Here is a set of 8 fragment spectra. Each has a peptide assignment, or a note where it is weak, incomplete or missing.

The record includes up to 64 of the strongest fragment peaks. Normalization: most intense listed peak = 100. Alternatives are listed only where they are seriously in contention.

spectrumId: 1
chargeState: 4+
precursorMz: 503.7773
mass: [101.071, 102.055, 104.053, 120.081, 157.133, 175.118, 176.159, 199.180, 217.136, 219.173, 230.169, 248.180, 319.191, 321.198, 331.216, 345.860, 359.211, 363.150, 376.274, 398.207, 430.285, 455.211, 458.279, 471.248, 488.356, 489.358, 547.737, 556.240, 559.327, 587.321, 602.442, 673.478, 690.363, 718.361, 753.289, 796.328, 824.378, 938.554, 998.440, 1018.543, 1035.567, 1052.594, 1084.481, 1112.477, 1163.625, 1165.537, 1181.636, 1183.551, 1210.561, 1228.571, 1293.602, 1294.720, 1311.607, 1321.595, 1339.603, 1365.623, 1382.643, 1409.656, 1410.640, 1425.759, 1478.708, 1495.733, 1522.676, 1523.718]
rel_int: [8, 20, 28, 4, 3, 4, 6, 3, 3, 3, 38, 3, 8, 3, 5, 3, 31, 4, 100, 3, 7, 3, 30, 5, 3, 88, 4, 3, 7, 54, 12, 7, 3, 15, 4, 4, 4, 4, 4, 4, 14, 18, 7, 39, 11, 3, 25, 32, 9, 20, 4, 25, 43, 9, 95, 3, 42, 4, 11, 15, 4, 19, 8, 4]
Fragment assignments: 376.274 (y1), 489.358 (y2), 602.442 (y3), 673.478 (y4), 1181.636 (y8), 1294.720 (y9), 1425.759 (y10), 359.211 (b1), 458.279 (b2), 587.321 (b3), 718.361 (b4), 998.440 (b6), 1112.477 (b7), 1339.603 (b9), 1410.640 (b10), 1523.718 (b11), 1163.625 (y8-H2O), 1321.595 (b9-H2O), 331.216 (a1), 430.285 (a2), 559.327 (a3), 690.363 (a4), 1084.481 (a7), 1311.607 (a9), 1382.643 (a10), 1495.733 (a11), 101.071 (Q immonium), 102.055 (E immonium), 104.053 (M immonium), 230.169 (intact tag)
Peptide call: (+229.16)-EVEMIENVQALLK(+229.16) + a potassium ion in place of a proton (+37.956 Da) (site open), 0.90

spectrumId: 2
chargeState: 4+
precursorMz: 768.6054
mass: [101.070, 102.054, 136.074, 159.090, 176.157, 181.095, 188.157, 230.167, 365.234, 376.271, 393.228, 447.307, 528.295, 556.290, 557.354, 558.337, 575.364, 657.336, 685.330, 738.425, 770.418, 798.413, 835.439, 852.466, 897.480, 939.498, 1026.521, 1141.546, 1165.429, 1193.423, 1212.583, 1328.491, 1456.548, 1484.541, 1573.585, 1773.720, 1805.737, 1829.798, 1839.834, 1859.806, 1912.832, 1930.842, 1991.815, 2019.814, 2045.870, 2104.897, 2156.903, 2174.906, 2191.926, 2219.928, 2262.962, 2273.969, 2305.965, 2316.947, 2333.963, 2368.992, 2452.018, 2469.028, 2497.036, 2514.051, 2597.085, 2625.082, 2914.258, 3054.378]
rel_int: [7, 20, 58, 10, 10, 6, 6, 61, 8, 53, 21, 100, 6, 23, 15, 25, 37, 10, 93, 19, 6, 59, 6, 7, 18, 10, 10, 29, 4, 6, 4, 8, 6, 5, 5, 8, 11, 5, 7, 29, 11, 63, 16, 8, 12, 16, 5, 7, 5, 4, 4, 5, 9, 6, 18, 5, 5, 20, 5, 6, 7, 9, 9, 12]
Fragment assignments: no assignments
Peptide call: no peptide assigned

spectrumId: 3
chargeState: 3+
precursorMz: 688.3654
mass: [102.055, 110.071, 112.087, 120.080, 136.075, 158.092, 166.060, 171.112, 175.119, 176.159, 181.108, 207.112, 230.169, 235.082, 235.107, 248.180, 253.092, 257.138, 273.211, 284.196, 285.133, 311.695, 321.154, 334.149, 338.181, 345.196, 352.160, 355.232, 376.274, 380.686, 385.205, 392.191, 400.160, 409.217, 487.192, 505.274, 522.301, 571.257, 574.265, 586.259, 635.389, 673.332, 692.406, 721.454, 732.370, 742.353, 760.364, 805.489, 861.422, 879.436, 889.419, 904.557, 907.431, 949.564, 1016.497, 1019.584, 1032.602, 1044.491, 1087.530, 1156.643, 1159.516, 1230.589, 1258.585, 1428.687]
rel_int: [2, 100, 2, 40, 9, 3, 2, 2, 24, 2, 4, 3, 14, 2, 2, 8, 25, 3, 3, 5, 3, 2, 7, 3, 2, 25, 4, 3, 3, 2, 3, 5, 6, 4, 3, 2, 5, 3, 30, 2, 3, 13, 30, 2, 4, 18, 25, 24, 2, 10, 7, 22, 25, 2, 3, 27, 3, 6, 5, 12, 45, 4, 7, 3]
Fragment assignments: 175.119 (y1), 338.181 (y2), 409.217 (y3), 522.301 (y4), 635.389 (y5), 692.406 (y6), 805.489 (y7), 904.557 (y8), 1019.584 (y9), 1156.643 (y10), 345.196 (b1), 574.265 (b4), 673.332 (b5), 760.364 (b6), 907.431 (b7), 1044.491 (b8), 1159.516 (b9), 1258.585 (b10), 1428.687 (b12), 158.092 (y1-NH3), 321.154 (y2-NH3), 392.191 (y3-NH3), 505.274 (y4-NH3), 742.353 (b6-H2O), 889.419 (b7-H2O), 571.257 (b9-H2O++), 732.370 (a6), 879.436 (a7), 1016.497 (a8), 1230.589 (a10), 171.112 (int. LG), 207.112 (int. SF-CO), 235.107 (int. SF), 253.092 (int. HD), 257.138 (int. FH-CO), 284.196 (int. LGI), 285.133 (int. FH), 352.160 (int. HDV), 355.232 (int. GIIA), 385.205 (int. DVLG), 400.160 (int. FHD), 487.192 (int. SFHD), 110.071 (H immonium), 112.087 (R-NH3 immonium), 120.080 (F immonium), 136.075 (Y immonium), 230.169 (intact tag)
Peptide call: (+229.16)-N(+0.98)GGDVSFHDVLGIIAYR, 0.99

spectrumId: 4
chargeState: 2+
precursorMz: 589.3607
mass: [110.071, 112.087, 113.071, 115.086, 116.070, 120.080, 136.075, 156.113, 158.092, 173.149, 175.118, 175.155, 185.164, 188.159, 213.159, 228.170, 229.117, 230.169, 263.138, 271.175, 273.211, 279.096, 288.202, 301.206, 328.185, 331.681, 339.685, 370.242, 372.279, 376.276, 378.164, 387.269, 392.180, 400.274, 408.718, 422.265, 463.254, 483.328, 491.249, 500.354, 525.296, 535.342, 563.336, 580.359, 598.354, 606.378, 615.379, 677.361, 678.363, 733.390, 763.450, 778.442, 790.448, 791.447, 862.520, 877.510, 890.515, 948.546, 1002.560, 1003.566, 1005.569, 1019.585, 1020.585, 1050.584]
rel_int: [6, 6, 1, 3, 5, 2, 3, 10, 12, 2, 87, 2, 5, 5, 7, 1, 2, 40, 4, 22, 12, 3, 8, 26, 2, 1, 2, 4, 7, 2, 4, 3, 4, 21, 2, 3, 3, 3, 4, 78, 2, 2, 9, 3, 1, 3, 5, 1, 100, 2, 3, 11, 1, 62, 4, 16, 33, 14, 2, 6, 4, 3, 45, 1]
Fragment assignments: 175.118 (y1), 288.202 (y2), 387.269 (y3), 500.354 (y4), 615.379 (y5), 778.442 (y6), 877.510 (y7), 301.206 (b1), 400.274 (b2), 563.336 (b3), 678.363 (b4), 791.447 (b5), 890.515 (b6), 158.092 (y1-NH3), 271.175 (y2-NH3), 370.242 (y3-NH3), 483.328 (y4-NH3), 598.354 (y5-NH3), 273.211 (a1), 372.279 (a2), 535.342 (a3), 763.450 (a5), 862.520 (a6), 185.164 (int. LV-CO), 213.159 (int. LV), 229.117 (int. DL), 263.138 (int. VY), 279.096 (int. YD), 328.185 (int. DLV), 378.164 (int. VYD), 392.180 (int. YDL), 491.249 (int. VYDL), 112.087 (R-NH3 immonium), 136.075 (Y immonium), 230.169 (intact tag)
Peptide call: (+229.16)-AVYDLVIR, 0.99

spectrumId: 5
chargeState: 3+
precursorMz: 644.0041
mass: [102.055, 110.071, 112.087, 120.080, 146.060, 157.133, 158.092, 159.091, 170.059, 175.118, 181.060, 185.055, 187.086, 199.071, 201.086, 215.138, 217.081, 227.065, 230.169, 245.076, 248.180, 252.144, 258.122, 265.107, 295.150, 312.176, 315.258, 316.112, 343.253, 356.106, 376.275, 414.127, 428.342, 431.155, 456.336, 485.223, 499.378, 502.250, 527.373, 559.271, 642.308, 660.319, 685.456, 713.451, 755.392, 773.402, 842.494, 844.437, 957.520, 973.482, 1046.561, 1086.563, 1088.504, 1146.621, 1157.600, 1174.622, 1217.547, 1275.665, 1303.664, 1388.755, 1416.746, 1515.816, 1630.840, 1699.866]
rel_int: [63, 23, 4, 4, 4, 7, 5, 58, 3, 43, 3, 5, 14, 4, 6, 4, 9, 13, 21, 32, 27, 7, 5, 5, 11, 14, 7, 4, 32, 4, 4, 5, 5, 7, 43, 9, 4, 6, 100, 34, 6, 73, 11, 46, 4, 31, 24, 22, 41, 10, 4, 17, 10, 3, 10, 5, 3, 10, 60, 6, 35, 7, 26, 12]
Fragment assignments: 175.118 (y1), 312.176 (y2), 502.250 (y3), 559.271 (y4), 660.319 (y5), 773.402 (y6), 844.437 (y7), 973.482 (y8), 1088.504 (y9), 1217.547 (y10), 343.253 (b1), 456.336 (b2), 527.373 (b3), 713.451 (b4), 842.494 (b5), 957.520 (b6), 1086.563 (b7), 1157.600 (b8), 158.092 (y1-NH3), 295.150 (y2-NH3), 485.223 (y3-NH3), 642.308 (y5-H2O), 755.392 (y6-H2O), 315.258 (a1), 428.342 (a2), 499.378 (a3), 685.456 (a4), 201.086 (int. EA), 215.138 (int. LT), 217.081 (int. ED-CO), 227.065 (int. ED-H2O), 245.076 (int. ED), 258.122 (int. AW), 316.112 (int. DEA), 431.155 (int. WED), 102.055 (E immonium), 110.071 (H immonium), 112.087 (R-NH3 immonium), 159.091 (W immonium), 230.169 (intact tag)
Peptide call: (+229.16)-LIAWEDEALTGW(+3.99)HR, 0.90

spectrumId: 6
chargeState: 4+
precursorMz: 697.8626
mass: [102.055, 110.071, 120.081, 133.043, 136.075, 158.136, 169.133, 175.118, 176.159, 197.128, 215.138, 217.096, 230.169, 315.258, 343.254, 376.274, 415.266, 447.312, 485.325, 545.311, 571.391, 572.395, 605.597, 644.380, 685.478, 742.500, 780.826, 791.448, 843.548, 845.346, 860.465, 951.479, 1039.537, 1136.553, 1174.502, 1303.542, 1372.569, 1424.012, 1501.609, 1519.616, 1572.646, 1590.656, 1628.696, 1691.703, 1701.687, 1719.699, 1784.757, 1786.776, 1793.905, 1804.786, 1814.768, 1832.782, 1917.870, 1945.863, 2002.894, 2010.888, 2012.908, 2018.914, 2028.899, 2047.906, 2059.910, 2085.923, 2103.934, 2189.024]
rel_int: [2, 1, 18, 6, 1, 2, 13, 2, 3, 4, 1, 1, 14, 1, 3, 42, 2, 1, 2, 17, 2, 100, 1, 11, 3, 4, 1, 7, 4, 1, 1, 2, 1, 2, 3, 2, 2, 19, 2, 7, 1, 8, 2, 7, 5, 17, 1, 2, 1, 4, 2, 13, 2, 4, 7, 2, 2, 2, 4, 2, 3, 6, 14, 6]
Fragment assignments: 376.274 (y1), 572.395 (y3), 685.478 (y4), 742.500 (y5), 843.548 (y6), 343.254 (b1), 545.311 (b3), 644.380 (b4), 791.448 (b5), 951.479 (b6), 1136.553 (b8), 1303.542 (b9), 1519.616 (b11), 1590.656 (b12), 1719.699 (b13), 1832.782 (b14), 1945.863 (b15), 2103.934 (b17), 1372.569 (b10-H2O), 1501.609 (b11-H2O), 1572.646 (b12-H2O), 1701.687 (b13-H2O), 1814.768 (b14-H2O), 2028.899 (b16-H2O), 2085.923 (b17-H2O), 315.258 (a1), 1691.703 (a13), 1804.786 (a14), 1917.870 (a15), 169.133 (int. PV-CO), 197.128 (int. PV), 215.138 (int. LT), 102.055 (E immonium), 120.081 (F immonium), 133.043 (C(cam) immonium), 230.169 (intact tag)
Peptide call: (+229.16)-LSDVFC(+57.02)ANESEAELLTGLPVK(+229.16) + a potassium ion in place of a proton (+37.956 Da) (site open), 0.90

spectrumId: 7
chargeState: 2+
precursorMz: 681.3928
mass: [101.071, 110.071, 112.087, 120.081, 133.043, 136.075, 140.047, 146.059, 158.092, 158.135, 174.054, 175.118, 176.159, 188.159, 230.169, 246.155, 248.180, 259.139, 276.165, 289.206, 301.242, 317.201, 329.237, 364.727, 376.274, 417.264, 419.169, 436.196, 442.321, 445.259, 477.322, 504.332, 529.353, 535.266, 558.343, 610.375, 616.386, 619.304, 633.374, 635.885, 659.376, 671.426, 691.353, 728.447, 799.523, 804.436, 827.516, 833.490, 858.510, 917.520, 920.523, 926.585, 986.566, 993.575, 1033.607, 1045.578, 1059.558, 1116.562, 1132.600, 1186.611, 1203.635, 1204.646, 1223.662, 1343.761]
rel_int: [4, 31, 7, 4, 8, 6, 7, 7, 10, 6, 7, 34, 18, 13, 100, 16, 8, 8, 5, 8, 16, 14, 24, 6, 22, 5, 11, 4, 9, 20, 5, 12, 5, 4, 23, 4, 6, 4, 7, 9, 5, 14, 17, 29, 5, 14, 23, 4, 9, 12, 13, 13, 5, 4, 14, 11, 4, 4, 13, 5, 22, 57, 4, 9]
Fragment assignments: 175.118 (y1), 276.165 (y2), 436.196 (y3), 535.266 (y4), 691.353 (y6), 804.436 (y7), 917.520 (y8), 1045.578 (y9), 317.201 (b1), 445.259 (b2), 558.343 (b3), 671.426 (b4), 728.447 (b5), 827.516 (b6), 926.585 (b7), 158.092 (y1-NH3), 259.139 (y2-NH3), 419.169 (y3-NH3), 289.206 (a1), 417.264 (a2), 799.523 (a6), 101.071 (Q immonium), 112.087 (R-NH3 immonium), 133.043 (C(cam) immonium), 230.169 (intact tag)
Peptide call: (+229.16)-SQLIGVVC(+57.02)TR, 0.99

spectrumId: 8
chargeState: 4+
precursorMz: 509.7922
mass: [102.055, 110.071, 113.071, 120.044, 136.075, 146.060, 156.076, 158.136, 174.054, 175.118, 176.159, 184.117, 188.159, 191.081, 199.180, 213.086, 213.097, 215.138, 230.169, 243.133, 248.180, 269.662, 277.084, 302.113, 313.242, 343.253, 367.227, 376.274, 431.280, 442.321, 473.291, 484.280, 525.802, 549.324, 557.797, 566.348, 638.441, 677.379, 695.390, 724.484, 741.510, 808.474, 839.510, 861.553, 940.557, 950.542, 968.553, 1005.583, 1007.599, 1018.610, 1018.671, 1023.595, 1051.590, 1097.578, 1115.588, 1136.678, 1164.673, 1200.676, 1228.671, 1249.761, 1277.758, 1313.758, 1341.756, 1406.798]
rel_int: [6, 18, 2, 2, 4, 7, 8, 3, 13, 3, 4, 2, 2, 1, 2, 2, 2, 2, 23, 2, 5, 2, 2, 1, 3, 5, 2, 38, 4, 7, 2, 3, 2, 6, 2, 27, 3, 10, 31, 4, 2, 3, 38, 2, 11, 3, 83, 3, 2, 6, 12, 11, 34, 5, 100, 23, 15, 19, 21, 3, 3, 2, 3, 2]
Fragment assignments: 376.274 (y1), 566.348 (y2), 695.390 (y3), 808.474 (y4), 367.227 (b1), 184.117 (b1++), 724.484 (b2), 839.510 (b3), 968.553 (b4), 1115.588 (b5), 1228.671 (b6), 1341.756 (b7), 549.324 (y2-NH3), 677.379 (y3-H2O), 950.542 (b4-H2O), 1051.590 (b5-CH4SO), 1097.578 (b5-H2O), 1164.673 (b6-CH4SO), 1277.758 (b7-CH4SO), 1406.798 (b8-CH4SO), 940.557 (a4), 1200.676 (a6), 1313.758 (a7), 215.138 (int. LE-CO), 243.133 (int. LE), 277.084 (int. EM(+15.99)), 473.291 (int. K(+229.16)D), 102.055 (E immonium), 110.071 (H immonium), 230.169 (intact tag)
Peptide call: (+229.16)-HK(+229.16)DEM(+15.99)LLEW(+3.99)K(+229.16), 0.90

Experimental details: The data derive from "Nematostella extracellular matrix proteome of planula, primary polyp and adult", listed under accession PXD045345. Organism: Nematostella vectensis. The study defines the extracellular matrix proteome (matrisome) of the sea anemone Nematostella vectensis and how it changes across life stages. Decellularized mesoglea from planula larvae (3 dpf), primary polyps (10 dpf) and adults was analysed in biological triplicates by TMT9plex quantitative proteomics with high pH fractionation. Enzymatic digestion was performed using trypsin. The measurements were made on Q Exactive.